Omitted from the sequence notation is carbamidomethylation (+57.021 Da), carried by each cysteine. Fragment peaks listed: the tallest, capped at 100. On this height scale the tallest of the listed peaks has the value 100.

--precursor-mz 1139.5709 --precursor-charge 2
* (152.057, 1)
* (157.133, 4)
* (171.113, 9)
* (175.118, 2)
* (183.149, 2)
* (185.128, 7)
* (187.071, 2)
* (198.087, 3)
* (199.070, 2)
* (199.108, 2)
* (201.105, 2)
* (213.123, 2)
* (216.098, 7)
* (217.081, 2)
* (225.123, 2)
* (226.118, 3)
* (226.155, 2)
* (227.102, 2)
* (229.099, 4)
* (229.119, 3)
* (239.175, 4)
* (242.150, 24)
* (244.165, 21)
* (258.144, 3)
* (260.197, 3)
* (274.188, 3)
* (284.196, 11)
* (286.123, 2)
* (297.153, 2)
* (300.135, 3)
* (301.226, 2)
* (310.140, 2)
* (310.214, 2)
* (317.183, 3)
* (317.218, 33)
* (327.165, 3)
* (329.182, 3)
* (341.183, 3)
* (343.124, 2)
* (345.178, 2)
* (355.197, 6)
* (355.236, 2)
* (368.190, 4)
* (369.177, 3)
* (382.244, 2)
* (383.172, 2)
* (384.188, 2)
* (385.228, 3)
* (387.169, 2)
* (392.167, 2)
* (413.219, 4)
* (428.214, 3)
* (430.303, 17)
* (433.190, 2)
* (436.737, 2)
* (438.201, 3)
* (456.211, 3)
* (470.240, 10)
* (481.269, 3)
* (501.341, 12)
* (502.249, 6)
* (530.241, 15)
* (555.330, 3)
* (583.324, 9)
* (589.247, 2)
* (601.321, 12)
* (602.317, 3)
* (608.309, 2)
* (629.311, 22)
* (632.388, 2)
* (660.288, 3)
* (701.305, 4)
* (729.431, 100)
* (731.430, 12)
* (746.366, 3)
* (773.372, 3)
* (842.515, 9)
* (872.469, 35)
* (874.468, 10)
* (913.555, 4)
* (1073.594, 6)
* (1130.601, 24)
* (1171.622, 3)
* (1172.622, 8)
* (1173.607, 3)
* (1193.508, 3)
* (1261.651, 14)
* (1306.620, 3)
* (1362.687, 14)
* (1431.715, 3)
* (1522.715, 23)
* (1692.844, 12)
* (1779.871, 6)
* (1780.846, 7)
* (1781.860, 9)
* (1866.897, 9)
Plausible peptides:
1) GLIQSSGLCTMGCALPMAIGLK [99%]
Formula: C96H168N26O29S4
Calculated monoisotopic mass: 2277.1353 Da
Precursor mass error: -3.6 ppm
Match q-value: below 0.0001
Source protein: Acetolactate synthase, catabolic, putative (SPO2885, Q5LPG3)
Residues: 401-422
Species: Ruegeria pomeroyi
Measured neutral mass: 2277.127 Da
Assigned peaks:
ion	m/z
b2	171.113
QS-H2O internal	198.087
PM-CO internal	201.105
QS internal	216.098
PM internal	229.099
IQ internal	242.150
SGL internal	258.144
y2	260.197
b3	284.196
PMA internal	300.135
y3	317.218
IQS internal	329.182
SSGL internal	345.178
LIQ internal	355.236
ALPM internal	413.219
y4	430.303
PMAIG internal	470.240
b5-H2O	481.269
y5	501.341
PMAIGL internal	583.324
y6	632.388
y7	729.431
y8	842.515
y9	913.555
y10	1073.594
y11	1130.601
y12	1261.651
y13	1362.687
y14	1522.715
y16	1692.844
y17	1779.871
y18	1866.897
Apparently also in the isolation window: ALDTDSGIASYAAPEKDLYEMGEIPPMGFVPK (3+), giving b2 185.128, y2 244.165, b7 660.288, b8 773.372, y8 872.469, y11 1171.622

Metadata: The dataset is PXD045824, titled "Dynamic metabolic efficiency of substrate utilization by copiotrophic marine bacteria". Organisms in this study: Alteromonas macleodii and Ruegeria pomeroyi DSS-3. The sample: strain: DSS-3; material: cells; medium: acetate. Digestion enzyme: trypsin. Recorded on Orbitrap Fusion.